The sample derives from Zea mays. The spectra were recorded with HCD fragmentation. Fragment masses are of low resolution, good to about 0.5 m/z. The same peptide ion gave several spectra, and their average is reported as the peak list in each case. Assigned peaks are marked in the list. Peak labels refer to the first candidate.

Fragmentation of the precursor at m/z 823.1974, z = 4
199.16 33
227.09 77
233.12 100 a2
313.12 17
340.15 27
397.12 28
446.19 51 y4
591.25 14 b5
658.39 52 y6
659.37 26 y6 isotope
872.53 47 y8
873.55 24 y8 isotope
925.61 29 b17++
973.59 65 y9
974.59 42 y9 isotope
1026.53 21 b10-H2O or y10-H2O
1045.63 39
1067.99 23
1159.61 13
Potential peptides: {"FIDNTDPAGIDHQIAQLGPELATTLVIVISK": "60%", "other": "40%"}